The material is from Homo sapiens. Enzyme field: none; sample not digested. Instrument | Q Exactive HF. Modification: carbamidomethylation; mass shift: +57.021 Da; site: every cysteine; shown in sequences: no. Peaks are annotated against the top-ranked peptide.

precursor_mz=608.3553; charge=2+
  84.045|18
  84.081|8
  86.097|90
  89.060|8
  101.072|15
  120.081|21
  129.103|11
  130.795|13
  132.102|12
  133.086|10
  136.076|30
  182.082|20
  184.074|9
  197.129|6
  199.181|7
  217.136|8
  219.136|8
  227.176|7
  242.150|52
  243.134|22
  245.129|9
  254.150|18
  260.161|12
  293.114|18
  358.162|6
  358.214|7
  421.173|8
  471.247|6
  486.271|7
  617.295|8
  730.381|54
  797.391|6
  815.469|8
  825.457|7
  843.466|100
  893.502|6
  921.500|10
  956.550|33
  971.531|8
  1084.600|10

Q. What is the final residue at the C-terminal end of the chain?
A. Leucine or isoleucine, symbol L/I.

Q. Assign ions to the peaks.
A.
132.102: y1
260.161: y2
617.295: b5
730.381: b6
843.466: b7
956.550: b8
1084.600: b9
242.150: y2-H2O
243.134: y2-NH3
825.457: b7-H2O
815.469: a7
199.181: int. IL-CO
227.176: int. IL
358.162: int. LDE
471.247: int. LDEI
84.045: imm E-H2O
84.081: imm K-NH3
86.097: imm L/I
101.072: imm Q

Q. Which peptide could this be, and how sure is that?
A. KMLDEILLQL
Confidence: 0.99

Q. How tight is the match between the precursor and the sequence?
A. Theory gives m/z 608.3545; the error is then +1.3 ppm.

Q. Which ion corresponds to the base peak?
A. m/z 843.466 is labelled b7, which refers to the first 7 residues (KMLDEIL), charge 1+.

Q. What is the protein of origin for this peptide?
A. DNA polymerase delta subunit 2 (POLD2, P49005), residues 277 to 286.

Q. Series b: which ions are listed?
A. b5, b6, b7, b8 and b9.